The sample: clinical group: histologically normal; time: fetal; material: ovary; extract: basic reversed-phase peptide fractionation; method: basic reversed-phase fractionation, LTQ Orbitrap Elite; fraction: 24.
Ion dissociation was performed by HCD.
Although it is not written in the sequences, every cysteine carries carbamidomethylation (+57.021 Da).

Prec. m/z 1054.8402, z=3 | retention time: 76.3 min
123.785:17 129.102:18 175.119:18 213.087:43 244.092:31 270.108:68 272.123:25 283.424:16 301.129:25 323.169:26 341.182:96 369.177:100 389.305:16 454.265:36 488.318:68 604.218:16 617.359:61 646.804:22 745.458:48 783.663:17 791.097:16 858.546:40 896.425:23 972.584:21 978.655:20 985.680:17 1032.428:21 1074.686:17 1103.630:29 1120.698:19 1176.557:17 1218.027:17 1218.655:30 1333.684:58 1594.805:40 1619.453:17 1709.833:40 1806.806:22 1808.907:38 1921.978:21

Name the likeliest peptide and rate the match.
PDGVIESNWNEIVDNFDDMNLKESLLR
Match probability: 99%

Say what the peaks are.
- y1+, 175.119
- b2+, 213.087
- internal NE, 244.092
- b3+, 270.108
- internal DGV, 272.123
- internal NW, 301.129
- a4+, 341.182
- b4+, 369.177
- y4+, 488.318
- y5+, 617.359
- y6+, 745.458
- y7+, 858.546
- y15-NH3++, 896.425
- y8+, 972.584
- y9+, 1103.630
- y10+, 1218.655
- y11+, 1333.684
- y13+, 1594.805
- y14+, 1709.833
- y15+, 1808.907
- y16+, 1921.978

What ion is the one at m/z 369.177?
m/z 369.177 is assigned as b4+, that is, the first 4 residues (PDGV), charge 1+.

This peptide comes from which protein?
Eukaryotic initiation factor 4A-II (EIF4A2, Q14240), residues 20 to 46.